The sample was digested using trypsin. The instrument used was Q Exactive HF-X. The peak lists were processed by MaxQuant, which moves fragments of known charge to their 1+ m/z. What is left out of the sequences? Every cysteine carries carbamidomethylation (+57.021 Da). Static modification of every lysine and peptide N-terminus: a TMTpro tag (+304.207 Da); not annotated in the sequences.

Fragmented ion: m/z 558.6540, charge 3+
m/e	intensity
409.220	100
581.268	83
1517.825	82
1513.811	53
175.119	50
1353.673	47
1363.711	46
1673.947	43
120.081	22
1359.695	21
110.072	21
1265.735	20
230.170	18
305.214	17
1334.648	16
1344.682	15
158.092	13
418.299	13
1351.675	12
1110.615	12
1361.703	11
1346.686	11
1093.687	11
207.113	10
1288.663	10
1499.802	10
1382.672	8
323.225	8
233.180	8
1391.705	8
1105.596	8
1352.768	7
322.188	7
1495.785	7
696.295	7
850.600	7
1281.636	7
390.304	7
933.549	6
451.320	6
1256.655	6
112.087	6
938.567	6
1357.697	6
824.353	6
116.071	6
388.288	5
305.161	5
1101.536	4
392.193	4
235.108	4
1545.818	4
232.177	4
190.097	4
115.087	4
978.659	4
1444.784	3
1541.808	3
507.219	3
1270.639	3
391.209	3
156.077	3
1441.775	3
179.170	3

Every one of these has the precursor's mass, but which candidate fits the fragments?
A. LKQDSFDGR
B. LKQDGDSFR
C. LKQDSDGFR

B, sequence LKQDGDSFR.

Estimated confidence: 0.99
Interpreted peaks:
mz,ion
112.087,imm(R-NH3)
120.081,imm(F)
158.092,y1-NH3
175.119,y1
305.161,y2-NH3
305.214,cleaved tag
322.188,y2
390.304,a1
391.209,y3-H2O
392.193,y3-NH3
409.220,y3
418.299,b1
507.219,y4-NH3
581.268,y5
696.295,y6
824.353,y7
850.600,b2
978.659,b3
1093.687,b4
1256.655,y8
1265.735,b6
1352.768,b7
1673.947,precursor